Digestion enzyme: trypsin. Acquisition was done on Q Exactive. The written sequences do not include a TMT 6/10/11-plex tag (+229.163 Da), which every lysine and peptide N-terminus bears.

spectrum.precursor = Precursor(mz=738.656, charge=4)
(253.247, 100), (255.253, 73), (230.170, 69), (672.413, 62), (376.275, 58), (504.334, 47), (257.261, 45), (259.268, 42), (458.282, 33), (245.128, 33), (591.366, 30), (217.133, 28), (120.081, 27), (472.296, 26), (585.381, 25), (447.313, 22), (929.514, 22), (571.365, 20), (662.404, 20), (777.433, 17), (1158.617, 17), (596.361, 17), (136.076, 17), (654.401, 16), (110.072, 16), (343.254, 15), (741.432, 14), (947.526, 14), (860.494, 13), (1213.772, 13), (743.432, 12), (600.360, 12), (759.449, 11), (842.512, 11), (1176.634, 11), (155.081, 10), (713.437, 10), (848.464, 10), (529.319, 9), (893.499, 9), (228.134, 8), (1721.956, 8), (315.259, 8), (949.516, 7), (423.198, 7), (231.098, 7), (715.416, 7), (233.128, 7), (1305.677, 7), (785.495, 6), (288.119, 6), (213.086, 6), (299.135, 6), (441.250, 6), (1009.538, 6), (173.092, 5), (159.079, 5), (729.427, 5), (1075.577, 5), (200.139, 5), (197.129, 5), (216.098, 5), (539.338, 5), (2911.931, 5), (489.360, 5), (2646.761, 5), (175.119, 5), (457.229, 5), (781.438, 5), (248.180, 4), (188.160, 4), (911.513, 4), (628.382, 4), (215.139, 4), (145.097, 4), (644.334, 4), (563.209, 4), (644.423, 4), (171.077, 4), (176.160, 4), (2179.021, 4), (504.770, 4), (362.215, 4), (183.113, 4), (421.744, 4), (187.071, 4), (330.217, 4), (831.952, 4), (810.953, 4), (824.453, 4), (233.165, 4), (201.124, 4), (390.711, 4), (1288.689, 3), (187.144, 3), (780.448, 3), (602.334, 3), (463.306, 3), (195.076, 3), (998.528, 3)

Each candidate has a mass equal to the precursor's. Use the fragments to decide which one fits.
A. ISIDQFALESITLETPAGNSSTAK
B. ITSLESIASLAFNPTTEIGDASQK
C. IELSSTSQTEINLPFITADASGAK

Answer: C
Tally of matched b and y ions: 4 for A, 9 for B and 18 for C.

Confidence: secure
What each peak is:
imm. F 120.081
ASG internal 216.098
whole tag 230.170
TAD internal 288.119
a1 315.259
b1 343.254
y1 376.275
y2 447.313
b2 472.296
y3 504.334
b3 585.381
y4 591.366
b4-H2O 654.401
y5 662.404
b4 672.413
b5-H2O 741.432
b5 759.449
y6 777.433
y7 848.464
b6 860.494
b7-H2O 929.514
b7 947.526
y8 949.516
b8 1075.577
b9-H2O 1158.617
b9 1176.634
b10 1305.677